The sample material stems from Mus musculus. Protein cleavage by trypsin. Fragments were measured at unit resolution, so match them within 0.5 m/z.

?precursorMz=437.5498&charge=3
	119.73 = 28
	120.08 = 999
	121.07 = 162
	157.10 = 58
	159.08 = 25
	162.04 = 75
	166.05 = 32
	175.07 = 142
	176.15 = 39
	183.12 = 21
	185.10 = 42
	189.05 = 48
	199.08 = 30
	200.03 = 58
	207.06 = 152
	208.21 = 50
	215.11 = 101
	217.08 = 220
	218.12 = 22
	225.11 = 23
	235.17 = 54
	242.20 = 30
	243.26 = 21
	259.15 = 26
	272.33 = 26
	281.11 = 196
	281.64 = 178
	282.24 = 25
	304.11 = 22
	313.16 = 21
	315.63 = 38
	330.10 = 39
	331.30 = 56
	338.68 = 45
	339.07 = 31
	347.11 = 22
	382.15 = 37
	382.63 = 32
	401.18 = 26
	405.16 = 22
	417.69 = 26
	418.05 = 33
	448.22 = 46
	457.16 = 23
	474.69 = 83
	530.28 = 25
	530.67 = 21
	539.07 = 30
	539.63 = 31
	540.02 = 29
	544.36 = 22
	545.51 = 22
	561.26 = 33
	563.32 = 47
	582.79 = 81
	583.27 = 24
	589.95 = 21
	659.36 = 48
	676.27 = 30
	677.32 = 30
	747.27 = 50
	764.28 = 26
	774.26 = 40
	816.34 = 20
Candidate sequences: {"FSEIASN[Deamidated]TERR": "98%"}
Modified residues: deamidation on N7
Formula: C54H87N17O21
Precursor error: +1.0 ppm
Intensity explained: 46%
Backbone bonds with an ion: 5 of 10
Organism: Mus musculus
Observed mass: 1309.628 Da
Residues whose order the peaks leave open: F1-S2, I4-N7, T8-E9
Fragment ions: 175.07 y(1) +R | 331.30 y(2) +R | 281.11 y(4)^2 +TE | 474.69 y(8)^2 | 235.17 b(2) +FS | 217.08 b(2)-18 | 207.06 a(2) | 120.08 Imm-F